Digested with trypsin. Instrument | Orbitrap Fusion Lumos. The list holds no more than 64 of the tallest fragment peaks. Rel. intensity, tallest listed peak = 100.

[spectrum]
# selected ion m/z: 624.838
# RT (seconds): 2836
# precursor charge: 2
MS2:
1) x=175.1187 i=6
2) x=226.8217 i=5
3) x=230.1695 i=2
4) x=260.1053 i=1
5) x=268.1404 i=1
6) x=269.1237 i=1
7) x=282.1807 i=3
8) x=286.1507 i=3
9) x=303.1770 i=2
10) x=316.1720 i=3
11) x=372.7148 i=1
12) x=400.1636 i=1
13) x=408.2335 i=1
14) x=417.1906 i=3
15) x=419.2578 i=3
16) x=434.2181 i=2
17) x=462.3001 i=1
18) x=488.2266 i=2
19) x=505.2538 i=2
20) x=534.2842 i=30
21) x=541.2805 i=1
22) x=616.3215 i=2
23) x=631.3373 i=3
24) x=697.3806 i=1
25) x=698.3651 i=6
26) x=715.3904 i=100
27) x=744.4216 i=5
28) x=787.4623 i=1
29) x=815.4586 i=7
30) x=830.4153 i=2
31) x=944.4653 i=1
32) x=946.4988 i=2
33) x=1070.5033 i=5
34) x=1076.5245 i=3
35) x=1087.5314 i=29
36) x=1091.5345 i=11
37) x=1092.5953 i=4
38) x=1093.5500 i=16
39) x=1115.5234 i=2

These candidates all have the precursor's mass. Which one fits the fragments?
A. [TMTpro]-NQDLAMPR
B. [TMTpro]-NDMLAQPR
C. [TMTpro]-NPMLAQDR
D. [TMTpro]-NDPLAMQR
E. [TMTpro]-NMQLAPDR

D ([TMTpro]-NDPLAMQR).

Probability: 0.99
Assigned peaks: 175.1187 [y1], 260.1053 [int MQ], 282.1807 [int PLA], 286.1507 [y2-NH3], 303.1770 [y2], 417.1906 [y3-NH3], 419.2578 [b1], 434.2181 [y3], 488.2266 [y4-NH3], 505.2538 [y4], 534.2842 [b2], 541.2805 [int PLAMQ], 616.3215 [parent-NH3++], 631.3373 [b3], 698.3651 [y6-NH3], 715.3904 [y6], 744.4216 [b4], 787.4623 [a5], 815.4586 [b5], 830.4153 [y7], 946.4988 [b6]